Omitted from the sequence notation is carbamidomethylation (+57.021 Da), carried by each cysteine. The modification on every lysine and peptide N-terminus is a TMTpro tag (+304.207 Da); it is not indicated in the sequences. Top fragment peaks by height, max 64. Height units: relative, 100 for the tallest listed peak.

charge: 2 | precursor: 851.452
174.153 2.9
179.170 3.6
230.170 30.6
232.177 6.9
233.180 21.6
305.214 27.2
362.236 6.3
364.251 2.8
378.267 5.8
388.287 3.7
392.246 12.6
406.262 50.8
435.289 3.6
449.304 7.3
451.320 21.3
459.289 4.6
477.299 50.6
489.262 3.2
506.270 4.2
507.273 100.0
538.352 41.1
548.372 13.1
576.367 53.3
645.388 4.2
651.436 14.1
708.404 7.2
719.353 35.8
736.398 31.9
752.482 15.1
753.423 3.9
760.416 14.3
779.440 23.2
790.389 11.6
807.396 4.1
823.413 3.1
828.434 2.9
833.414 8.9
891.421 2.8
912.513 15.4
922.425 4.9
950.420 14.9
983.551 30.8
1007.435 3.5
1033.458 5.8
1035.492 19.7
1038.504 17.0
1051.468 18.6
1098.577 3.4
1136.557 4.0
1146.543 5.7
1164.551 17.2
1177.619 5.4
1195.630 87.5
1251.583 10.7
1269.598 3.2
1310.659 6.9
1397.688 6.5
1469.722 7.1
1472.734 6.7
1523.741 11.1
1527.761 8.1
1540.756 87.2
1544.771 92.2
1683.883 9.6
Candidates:
1. SDPDACTISK 99%
Modified residues: only the fixed ones
Monoisotopic mass: 1700.8900 Da
Share of listed intensity explained: 44%
Cleavages seen: 9 of 9
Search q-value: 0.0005
Protein: 5-hydroxytryptamine receptor 1A (Htr1a, P19327)
Position in protein: 182-191
Taxon: Rattus norvegicus
Measured neutral mass: 1700.889 Da
Residues whose order the peaks leave open: none
Identified fragments:
174.153 2.9 <?>
179.170 3.6 <?>
230.170 30.6 <?>
232.177 6.9 <?>
233.180 21.6 <?>
305.214 27.2 <whole tag>
362.236 6.3 <?>
364.251 2.8 <a1>
378.267 5.8 <?>
388.287 3.7 <?>
392.246 12.6 <b1>
406.262 50.8 <?>
435.289 3.6 <?>
449.304 7.3 <?>
451.320 21.3 <y1>
459.289 4.6 <?>
477.299 50.6 <?>
489.262 3.2 <b2-H2O>
506.270 4.2 <?>
507.273 100.0 <b2>
538.352 41.1 <y2>
548.372 13.1 <?>
576.367 53.3 <?>
645.388 4.2 <?>
651.436 14.1 <y3>
708.404 7.2 <?>
719.353 35.8 <b4>
736.398 31.9 <?>
752.482 15.1 <y4>
753.423 3.9 <?>
760.416 14.3 <?>
779.440 23.2 <?>
790.389 11.6 <b5>
807.396 4.1 <?>
823.413 3.1 <?>
828.434 2.9 <?>
833.414 8.9 <?>
891.421 2.8 <?>
912.513 15.4 <y5>
922.425 4.9 <a6>
950.420 14.9 <b6>
983.551 30.8 <y6>
1007.435 3.5 <?>
1033.458 5.8 <b7-H2O>
1035.492 19.7 <?>
1038.504 17.0 <?>
1051.468 18.6 <b7>
1098.577 3.4 <y7>
1136.557 4.0 <a8>
1146.543 5.7 <b8-H2O>
1164.551 17.2 <b8>
1177.619 5.4 <y8-H2O>
1195.630 87.5 <y8>
1251.583 10.7 <b9>
1269.598 3.2 <?>
1310.659 6.9 <y9>
1397.688 6.5 <?>
1469.722 7.1 <?>
1472.734 6.7 <?>
1523.741 11.1 <?>
1527.761 8.1 <?>
1540.756 87.2 <?>
1544.771 92.2 <?>
1683.883 9.6 <?>

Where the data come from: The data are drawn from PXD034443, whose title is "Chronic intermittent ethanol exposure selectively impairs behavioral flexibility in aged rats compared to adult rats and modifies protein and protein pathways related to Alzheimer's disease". The sample originates from Rattus norvegicus. Recorded for this sample: material: hippocampus; time: aged (70 weeks old at start); tmt mix: ethanol gavage and water gavage rats; fraction: 19. Protease used: trypsin. The data come from Q Exactive HF.